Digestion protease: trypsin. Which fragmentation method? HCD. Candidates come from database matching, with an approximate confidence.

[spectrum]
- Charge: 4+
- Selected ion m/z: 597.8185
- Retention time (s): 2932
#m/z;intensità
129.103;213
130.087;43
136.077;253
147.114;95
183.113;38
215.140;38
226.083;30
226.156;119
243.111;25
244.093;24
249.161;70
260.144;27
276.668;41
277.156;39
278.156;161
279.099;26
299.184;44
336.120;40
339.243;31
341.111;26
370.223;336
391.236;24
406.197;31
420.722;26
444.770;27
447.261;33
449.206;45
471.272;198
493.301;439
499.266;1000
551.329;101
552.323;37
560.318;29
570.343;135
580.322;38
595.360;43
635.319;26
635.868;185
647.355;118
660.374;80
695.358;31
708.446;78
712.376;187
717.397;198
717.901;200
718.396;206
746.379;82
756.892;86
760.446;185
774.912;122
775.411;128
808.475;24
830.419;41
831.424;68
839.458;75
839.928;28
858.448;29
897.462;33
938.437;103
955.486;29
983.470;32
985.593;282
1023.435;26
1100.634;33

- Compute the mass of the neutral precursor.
  2387.245 Da, obtained as 4 × (m/z − 1.00728).

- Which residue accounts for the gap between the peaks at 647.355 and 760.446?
  Gap: 113.091 | Match: leucine or isoleucine (L/I) | Residue mass: 113.084

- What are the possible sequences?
  RAAAEVNQDYGLDPKIANAIMK, near certain, 99%

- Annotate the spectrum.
  y1 at 147.114, y2 at 278.156, y3 at 391.236, y6 at 647.355, y7 at 760.446, y8 2+ at 444.770, y9 at 985.593, y9 2+ at 493.301, y10 at 1100.634, y12 2+ at 635.868, y13 2+ at 717.397, y14 2+ at 774.912, b3 at 299.184, b4 at 370.223, b5 at 499.266, b7 at 712.376, b8 2+ at 420.722, y1-H2O at 129.103, y1-NH3 at 130.087, y2-H2O at 260.144, y15-NH3 2+ at 830.419, b6-H2O at 580.322, b7-NH3 at 695.358, b9-NH3 at 938.437, b18-NH3 2+ at 955.486, a5 at 471.272, internal PK at 226.156, internal NQ at 243.111, internal QD at 244.093, internal DY at 279.099, internal DYG at 336.120, internal PKI at 339.243, internal DYGL at 449.206, internal PKIANA at 595.360, imm(Y) at 136.077, y13 2+ 13C at 717.901, y13 2+ 13C2 at 718.396, y14 2+ 13C at 775.411

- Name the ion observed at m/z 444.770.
  m/z 444.770: y8 2+, the last 8 residues (KIANAIMK), charge 2+.

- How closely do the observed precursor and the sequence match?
  The theoretical m/z is 597.8140, which gives an error of +7.6 ppm.